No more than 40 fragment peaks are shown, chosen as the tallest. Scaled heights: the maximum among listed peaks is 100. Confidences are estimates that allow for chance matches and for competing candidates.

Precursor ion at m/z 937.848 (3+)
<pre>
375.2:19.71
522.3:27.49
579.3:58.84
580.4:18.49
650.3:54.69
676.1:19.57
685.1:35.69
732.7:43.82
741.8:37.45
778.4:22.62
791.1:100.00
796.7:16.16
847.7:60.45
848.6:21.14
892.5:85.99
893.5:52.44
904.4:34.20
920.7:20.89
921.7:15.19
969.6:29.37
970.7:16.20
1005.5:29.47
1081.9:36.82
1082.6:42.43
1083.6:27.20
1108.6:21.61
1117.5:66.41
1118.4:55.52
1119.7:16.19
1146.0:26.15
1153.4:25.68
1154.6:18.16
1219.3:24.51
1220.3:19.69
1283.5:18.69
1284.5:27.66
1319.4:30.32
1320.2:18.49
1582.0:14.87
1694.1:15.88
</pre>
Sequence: not identified

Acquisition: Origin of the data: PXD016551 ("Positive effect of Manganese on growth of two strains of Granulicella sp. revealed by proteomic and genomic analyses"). Sample from Granulicella sp. Experimental condition: strain: 5B5; genome: CP046444; material: cells (cytosolic protein extract); time: day 4 of growth; medium: PSYL5 medium. Digestion: trypsin. Recorded with CID fragmentation (instrument: LTQ Orbitrap Velos). Fragments were measured at unit resolution, so match them within 0.5 m/z.